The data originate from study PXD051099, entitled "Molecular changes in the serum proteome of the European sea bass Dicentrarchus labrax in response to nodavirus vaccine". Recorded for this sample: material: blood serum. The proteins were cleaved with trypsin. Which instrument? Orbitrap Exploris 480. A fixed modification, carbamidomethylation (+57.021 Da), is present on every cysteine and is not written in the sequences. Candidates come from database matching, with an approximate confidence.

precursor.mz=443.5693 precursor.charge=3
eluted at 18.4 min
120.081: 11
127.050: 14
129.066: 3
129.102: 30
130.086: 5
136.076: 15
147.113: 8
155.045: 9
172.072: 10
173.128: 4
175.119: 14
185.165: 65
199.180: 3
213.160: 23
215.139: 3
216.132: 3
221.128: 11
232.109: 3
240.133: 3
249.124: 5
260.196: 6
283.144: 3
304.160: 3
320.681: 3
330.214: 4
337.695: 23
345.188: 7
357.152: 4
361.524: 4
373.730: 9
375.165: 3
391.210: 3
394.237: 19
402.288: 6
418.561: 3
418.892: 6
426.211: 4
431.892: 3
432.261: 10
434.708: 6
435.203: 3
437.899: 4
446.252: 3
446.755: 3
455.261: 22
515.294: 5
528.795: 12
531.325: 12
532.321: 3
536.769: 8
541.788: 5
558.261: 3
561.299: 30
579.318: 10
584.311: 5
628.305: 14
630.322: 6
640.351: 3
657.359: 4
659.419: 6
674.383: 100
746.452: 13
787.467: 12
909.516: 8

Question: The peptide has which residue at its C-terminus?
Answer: Lysine (K).

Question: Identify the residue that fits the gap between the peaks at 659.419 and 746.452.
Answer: The two peaks differ by 87.033; this matches serine (S), residue mass 87.032.

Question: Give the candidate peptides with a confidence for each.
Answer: GNTFYSKEVRK, probability 99%

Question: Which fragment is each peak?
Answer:
120.081: F immonium
129.102: y1-H2O
130.086: y1-NH3
136.076: Y immonium
147.113: y1
155.045: b2-NH3
172.072: b2
330.214: y5++
373.730: y6++
437.899: precursor-NH3+++
446.252: y7-H2O++
446.755: y7-H2O++ M+1
455.261: y7++
528.795: y8++
531.325: y4
579.318: y9++
659.419: y5
746.452: y6
909.516: y7